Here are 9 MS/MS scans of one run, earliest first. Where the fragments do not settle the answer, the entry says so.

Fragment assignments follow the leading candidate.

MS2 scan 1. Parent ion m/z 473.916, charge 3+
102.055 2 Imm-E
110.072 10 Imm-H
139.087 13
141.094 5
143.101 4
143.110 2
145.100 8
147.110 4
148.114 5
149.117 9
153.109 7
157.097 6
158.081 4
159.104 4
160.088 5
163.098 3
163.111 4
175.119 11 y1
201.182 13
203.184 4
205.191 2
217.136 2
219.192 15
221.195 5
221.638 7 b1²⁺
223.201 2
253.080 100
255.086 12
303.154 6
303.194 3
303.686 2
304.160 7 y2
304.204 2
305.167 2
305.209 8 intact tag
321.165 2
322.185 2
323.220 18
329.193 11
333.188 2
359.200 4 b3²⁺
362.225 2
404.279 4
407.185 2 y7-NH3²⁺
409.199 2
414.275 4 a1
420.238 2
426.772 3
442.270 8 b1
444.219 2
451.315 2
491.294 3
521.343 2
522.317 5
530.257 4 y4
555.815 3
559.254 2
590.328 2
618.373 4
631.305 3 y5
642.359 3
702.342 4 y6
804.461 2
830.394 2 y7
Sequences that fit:
- (itraq8)-HFQATPEER with an M+1 precursor (confidence 0.99)
Molecular formula: C55[13C]7H95N18[15N]O19 | Calculated monoisotopic mass: 1417.7257 Da | Explained intensity: 19% | Species: Penaeus vannamei

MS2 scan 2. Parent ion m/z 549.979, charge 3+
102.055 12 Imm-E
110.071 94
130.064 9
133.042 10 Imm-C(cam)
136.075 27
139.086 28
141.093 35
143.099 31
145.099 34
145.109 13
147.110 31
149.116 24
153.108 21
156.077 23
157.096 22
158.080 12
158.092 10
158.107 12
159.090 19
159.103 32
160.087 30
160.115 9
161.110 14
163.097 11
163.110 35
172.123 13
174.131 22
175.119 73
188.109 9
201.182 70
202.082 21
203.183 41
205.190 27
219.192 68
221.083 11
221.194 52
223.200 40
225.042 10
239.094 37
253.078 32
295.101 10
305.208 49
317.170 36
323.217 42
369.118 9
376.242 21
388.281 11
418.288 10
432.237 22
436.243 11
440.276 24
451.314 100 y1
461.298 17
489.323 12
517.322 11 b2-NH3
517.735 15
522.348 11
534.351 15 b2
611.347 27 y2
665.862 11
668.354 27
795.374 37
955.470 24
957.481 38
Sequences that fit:
- TK(itraq8)FENLC(cam)K(itraq8) (confidence 0.25)

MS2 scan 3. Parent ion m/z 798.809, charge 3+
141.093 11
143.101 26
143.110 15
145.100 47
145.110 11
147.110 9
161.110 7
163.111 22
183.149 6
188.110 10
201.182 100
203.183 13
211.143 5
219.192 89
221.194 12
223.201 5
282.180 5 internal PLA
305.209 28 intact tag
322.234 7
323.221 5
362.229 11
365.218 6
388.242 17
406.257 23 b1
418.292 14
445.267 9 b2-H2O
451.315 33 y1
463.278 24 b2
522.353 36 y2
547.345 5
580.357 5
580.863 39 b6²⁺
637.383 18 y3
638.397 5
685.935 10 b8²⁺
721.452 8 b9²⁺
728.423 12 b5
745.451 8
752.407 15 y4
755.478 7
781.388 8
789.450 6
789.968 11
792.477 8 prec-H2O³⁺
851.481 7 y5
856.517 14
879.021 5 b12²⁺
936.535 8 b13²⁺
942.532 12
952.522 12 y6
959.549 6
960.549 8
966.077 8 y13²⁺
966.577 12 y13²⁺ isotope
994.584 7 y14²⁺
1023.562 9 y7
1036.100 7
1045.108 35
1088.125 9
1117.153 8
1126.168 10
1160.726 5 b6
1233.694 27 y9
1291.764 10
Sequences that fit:
- (itraq8)-TGPPAK(itraq8)PLATVDDAK(itraq8) with an M+1 precursor (confidence 0.99)
Molecular formula: C86[13C]21H181N26[15N]3O31 | Calculated monoisotopic mass: 2392.4094 Da | Explained intensity: 37%

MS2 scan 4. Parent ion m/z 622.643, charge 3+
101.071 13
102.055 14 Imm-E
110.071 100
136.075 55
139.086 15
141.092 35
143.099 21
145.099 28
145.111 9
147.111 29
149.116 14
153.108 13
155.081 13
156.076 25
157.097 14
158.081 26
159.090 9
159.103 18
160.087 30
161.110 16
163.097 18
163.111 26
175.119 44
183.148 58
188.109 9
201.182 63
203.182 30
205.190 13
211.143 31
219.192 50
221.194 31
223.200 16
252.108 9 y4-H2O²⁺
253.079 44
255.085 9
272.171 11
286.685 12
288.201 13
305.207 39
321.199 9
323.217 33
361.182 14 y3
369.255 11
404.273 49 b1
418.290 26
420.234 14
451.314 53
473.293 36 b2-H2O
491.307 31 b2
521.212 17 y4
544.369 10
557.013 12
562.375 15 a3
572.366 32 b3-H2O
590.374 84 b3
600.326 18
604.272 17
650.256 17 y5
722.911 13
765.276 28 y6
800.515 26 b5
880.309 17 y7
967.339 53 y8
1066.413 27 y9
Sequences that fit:
- (itraq8)-VSVPIVSDDEC(cam)RDA (confidence 0.99)
Molecular formula: C70[13C]7H128N21[15N]O29S | Calculated monoisotopic mass: 1864.9143 Da | Explained intensity: 28%

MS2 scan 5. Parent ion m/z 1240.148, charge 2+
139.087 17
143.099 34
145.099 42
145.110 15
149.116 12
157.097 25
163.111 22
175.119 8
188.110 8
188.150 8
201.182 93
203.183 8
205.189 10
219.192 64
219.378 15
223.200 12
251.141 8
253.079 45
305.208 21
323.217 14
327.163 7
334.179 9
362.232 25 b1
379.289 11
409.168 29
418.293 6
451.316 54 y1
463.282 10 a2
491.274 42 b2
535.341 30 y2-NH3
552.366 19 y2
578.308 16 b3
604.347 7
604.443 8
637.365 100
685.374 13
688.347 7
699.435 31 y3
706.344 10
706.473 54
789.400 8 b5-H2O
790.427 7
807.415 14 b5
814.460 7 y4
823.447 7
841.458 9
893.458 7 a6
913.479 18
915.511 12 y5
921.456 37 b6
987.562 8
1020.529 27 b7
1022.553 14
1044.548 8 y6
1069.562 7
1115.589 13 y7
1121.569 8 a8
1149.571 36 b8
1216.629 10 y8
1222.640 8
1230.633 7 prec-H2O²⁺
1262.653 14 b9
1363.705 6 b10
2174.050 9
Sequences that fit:
- (itraq8)-GESQTNVEITAETDFTK(itraq8) with an M+1 precursor (confidence 0.99)
Molecular formula: C92[13C]14H172N26[15N]2O39 | Calculated monoisotopic mass: 2477.2747 Da | Explained intensity: 35% | Species: Penaeus vannamei

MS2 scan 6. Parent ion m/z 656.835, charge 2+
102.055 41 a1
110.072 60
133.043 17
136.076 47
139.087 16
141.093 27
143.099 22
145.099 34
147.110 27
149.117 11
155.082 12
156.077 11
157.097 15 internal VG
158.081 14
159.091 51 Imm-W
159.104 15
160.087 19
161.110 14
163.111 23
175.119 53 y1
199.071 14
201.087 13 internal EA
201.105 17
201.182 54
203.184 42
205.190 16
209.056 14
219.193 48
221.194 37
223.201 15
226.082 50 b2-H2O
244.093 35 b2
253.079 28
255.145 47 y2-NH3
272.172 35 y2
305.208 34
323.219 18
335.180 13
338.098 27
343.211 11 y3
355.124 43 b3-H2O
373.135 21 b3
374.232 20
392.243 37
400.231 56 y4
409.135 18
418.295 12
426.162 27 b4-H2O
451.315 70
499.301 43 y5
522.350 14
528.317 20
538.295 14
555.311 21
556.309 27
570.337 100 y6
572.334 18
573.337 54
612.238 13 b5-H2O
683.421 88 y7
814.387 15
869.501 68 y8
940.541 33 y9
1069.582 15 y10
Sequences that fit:
- ENEAWLAVGAPR (confidence 0.99)
Molecular formula: C58H89N17O18 | Calculated monoisotopic mass: 1311.6571 Da | Explained intensity: 44% | Species: Penaeus vannamei

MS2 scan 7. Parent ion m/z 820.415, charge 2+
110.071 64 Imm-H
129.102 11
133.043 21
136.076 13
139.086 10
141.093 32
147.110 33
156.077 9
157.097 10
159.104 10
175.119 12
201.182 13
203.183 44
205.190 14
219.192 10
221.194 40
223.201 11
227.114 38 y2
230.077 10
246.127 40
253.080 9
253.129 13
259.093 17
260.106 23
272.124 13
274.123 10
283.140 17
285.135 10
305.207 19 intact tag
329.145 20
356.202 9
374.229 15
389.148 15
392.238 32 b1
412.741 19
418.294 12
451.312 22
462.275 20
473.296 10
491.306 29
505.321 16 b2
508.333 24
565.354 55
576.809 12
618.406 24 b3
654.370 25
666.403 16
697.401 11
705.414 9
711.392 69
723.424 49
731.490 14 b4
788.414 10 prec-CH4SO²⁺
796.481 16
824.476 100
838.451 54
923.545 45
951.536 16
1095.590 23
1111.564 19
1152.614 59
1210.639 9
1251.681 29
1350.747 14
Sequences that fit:
- (itraq8)-SLIISAM(ox)DDFHA (confidence 0.30)

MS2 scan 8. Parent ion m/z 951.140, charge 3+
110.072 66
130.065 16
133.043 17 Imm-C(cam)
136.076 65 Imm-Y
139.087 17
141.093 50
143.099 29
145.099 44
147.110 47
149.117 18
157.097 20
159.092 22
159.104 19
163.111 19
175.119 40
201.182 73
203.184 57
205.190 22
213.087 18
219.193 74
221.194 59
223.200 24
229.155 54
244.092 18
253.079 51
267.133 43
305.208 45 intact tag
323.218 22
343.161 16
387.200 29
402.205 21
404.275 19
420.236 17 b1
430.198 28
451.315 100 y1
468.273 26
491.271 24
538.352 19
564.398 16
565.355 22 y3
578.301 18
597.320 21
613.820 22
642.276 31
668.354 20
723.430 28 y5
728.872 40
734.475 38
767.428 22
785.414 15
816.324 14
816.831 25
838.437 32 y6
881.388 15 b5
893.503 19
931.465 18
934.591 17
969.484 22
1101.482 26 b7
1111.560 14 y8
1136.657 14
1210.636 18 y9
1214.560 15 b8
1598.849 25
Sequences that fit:
- (itraq8)-DC(cam)DSVYGIVGDGVVC(cam)IDGTGGK(itraq8) (confidence 0.90)
Molecular formula: C106[13C]14H195N31[15N]2O42S2 | Calculated monoisotopic mass: 2850.3989 Da | Explained intensity: 22%

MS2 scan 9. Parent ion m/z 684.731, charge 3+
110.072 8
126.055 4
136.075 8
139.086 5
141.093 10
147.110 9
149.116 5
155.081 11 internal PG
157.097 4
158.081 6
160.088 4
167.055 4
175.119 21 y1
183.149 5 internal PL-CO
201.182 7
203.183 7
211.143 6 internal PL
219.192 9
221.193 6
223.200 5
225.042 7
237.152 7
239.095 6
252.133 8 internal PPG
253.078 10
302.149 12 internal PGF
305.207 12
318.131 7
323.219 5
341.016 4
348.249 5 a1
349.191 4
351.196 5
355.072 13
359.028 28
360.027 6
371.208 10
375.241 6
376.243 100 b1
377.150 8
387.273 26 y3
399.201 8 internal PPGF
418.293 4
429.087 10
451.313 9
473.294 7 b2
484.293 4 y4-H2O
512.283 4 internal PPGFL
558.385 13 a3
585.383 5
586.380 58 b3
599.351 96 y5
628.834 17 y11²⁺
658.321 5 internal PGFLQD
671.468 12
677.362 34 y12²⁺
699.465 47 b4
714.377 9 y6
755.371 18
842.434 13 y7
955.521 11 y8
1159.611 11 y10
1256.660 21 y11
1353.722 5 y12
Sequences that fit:
- (itraq8)-APLLPPGFLQDPDLVR (confidence 0.99)
Molecular formula: C89[13C]7H154N23[15N]O25 | Calculated monoisotopic mass: 2051.1722 Da | Explained intensity: 65% | Species: Penaeus vannamei

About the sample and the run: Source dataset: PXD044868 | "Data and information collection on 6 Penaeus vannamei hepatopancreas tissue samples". Species of origin: Penaeus vannamei. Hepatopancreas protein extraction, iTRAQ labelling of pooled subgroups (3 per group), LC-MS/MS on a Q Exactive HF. The sample: material: hepatopancreas; treatment: white spot syndrome virus infection; time: 12 h post infection. The protease here was trypsin. The peptides were measured on Q Exactive HF.